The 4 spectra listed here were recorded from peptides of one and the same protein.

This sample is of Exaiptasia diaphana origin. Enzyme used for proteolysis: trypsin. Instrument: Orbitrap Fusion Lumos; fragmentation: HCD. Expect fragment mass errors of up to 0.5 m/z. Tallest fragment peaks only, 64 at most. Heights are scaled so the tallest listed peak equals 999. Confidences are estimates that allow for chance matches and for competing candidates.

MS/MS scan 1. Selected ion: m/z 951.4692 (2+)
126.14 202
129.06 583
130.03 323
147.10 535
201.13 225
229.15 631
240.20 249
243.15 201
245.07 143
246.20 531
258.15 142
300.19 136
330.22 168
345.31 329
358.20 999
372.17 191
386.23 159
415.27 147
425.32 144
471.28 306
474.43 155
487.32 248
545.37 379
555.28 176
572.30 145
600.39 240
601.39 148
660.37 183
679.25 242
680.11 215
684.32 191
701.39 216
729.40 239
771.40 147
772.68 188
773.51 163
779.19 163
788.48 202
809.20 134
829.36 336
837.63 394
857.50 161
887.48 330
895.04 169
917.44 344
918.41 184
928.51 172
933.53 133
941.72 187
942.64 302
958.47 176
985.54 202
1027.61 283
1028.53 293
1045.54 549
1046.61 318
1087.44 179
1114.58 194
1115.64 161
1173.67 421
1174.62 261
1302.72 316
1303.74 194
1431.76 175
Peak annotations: y1-H2O = 129.06 | y1 = 147.10 | a2 = 201.13 | b2 = 229.15 | y2 = 246.20 | a3 = 330.22 | y3 = 345.31 | b3 = 358.20 | b4 = 471.28 | y4 = 474.43 | y5 = 545.37 | a5 = 572.30 | b5 = 600.39 | y6 = 660.37 | a6 = 701.39 | b6 = 729.40 | y7-NH3 = 771.40 | y7 = 788.48 | y14++ = 837.63 | b7 = 857.50 | y15++ = 895.04 | y8 = 917.44 | y8 iso1 = 918.41 | precursor-H2O++ = 942.64 | b8 = 985.54 | y9-NH3 = 1028.53 | y9 = 1045.54 | y9 iso1 = 1046.61 | b9 = 1114.58 | b9 iso1 = 1115.64 | y10 = 1173.67 | y10 iso1 = 1174.62 | y11 = 1302.72 | y11 iso1 = 1303.74 | y12 = 1431.76
Peptide call: LDELEEKQEQDAEVVK, 99%

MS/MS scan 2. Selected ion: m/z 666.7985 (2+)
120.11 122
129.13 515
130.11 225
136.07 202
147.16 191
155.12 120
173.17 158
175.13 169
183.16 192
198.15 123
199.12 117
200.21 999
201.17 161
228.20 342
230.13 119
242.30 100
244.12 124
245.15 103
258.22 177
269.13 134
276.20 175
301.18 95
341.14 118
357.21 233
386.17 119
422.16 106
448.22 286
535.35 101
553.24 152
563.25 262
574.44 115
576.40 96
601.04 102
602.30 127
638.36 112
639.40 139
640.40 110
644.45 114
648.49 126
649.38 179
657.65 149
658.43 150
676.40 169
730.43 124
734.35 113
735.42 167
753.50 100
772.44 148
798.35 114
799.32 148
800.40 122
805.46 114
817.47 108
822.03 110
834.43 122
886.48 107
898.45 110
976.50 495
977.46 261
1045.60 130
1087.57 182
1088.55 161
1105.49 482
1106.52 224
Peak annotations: y1-H2O = 129.13 | y1 = 147.16 | a2 = 200.21 | b2 = 228.20 | y2-H2O = 258.22 | y2 = 276.20 | b3 = 357.21 | a4 = 386.17 | y4 = 448.22 | y10++ = 553.24 | y5 = 563.25 | b6-H2O = 639.40 | y6 = 676.40 | y7 = 805.46 | y9 = 976.50 | y9 iso1 = 977.46 | y10 = 1105.49 | y10 iso1 = 1106.52
Peptide call: NLEGNELDGDEK, 99%

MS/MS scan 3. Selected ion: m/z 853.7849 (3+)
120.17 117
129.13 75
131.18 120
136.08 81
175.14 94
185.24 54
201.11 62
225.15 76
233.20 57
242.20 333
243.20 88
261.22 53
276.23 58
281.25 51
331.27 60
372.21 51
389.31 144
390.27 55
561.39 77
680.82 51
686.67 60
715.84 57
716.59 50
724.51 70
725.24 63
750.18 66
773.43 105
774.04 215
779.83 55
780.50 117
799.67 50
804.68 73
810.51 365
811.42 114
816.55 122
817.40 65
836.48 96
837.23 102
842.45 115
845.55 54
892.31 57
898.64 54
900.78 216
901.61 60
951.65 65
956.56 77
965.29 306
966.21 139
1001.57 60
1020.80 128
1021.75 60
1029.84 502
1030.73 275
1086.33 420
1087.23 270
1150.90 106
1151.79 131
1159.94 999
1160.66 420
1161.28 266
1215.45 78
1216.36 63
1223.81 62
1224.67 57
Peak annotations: immonium F = 120.17 | y1 = 175.14 | b2-NH3 = 225.15 | b2 = 242.20 | y4++ = 281.25 | y2 = 331.27 | b3-NH3 = 372.21 | b3 = 389.31 | y4 = 561.39 | y12++ = 715.84 | y19+++ = 773.43 | y13++ = 779.83 | y14++ = 836.48 | b14++ = 842.45 | y15++ = 900.78 | y16++ = 965.29 | b8 = 1001.57 | y17-H2O++ = 1020.80 | y17++ = 1029.84 | y18++ = 1086.33 | y19-H2O++ or y19-NH3++ = 1150.90 | y19++ = 1159.94 | y20++ = 1223.81
Peptide call: IQFLEEQLKEILAQAEDTERR, 99%

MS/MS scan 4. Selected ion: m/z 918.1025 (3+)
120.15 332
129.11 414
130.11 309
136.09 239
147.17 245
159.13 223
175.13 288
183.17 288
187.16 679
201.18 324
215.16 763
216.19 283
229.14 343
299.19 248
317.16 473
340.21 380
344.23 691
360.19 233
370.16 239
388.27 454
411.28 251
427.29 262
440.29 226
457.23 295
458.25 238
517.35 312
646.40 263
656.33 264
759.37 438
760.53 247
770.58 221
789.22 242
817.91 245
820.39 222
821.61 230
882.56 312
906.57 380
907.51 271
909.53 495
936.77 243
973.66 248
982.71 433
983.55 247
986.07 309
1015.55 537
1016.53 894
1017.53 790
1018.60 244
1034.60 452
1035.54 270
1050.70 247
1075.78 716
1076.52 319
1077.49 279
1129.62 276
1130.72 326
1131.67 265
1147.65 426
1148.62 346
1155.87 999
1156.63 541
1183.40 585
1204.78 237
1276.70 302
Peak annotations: immonium F = 120.15 | y1-H2O = 129.11 | y1 = 147.17 | immonium W = 159.13 | a2 = 175.13 | b3-H2O = 299.19 | b3 = 317.16 | a4 = 360.19 | b4-H2O = 370.16 | y3 = 388.27 | b5-H2O = 457.23 | y4 = 517.35 | y5 = 646.40 | y6 = 759.37 | y6 iso1 = 760.53 | b7 or y19+++ = 789.22 | y13++ = 817.91 | y14++ = 882.56 | y7 = 906.57 | y7 iso1 = 907.51 | y16-H2O++ = 973.66 | y16++ = 982.71 | y8 = 1034.60 | y8 iso1 = 1035.54 | y17++ = 1075.78 | y9-H2O = 1129.62 | y9 = 1147.65 | y9 iso1 = 1148.62 | y19++ or b20++ = 1183.40
Peptide call: DSNASQWEAETEEKIQFLEEQLK, 99%

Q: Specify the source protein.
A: Tropomyosin (A0A913WTM8).

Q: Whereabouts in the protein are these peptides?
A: LDELEEKQEQDAEVVK (79-94), NLEGNELDGDEK (95-106), DSNASQWEAETEEKIQFLEEQLK (177-199), IQFLEEQLKEILAQAEDTERR (191-211).

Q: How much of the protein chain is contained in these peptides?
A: 63 of 252 residues, which is 25%.